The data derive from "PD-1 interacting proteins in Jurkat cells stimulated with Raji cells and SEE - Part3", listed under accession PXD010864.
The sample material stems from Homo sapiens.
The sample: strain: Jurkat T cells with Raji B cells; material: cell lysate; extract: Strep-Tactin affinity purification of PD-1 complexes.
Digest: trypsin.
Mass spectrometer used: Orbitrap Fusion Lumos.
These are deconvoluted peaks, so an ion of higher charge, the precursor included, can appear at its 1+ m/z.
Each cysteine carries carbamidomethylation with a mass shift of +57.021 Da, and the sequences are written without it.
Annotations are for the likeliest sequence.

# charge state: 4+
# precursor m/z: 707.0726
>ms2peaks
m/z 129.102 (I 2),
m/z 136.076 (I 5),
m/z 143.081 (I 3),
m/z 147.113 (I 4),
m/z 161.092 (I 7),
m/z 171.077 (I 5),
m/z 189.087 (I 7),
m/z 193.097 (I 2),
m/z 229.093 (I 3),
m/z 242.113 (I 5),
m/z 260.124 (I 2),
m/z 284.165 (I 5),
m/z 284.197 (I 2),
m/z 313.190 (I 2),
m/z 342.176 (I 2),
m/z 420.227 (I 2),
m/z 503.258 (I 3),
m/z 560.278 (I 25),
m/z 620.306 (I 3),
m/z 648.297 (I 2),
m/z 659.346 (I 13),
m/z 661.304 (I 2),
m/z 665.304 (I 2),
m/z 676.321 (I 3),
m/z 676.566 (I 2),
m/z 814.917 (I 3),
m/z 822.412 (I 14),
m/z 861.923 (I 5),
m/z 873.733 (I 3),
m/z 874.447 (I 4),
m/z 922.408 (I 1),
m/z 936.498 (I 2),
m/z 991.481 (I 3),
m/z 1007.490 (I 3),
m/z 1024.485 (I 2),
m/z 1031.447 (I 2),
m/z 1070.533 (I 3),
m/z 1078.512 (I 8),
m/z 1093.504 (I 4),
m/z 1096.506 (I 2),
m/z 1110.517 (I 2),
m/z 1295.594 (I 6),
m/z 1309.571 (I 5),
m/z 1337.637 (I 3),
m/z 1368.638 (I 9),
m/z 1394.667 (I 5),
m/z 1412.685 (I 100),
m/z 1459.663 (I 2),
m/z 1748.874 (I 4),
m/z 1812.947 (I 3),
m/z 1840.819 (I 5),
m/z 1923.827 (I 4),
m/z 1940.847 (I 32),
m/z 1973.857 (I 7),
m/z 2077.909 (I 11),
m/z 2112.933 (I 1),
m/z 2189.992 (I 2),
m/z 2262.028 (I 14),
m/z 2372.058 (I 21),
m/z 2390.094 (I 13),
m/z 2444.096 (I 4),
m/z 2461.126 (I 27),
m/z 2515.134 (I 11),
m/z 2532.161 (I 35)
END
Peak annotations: no assignments
Putative IDs: no confident match
Neutral mass: 2824.261 Da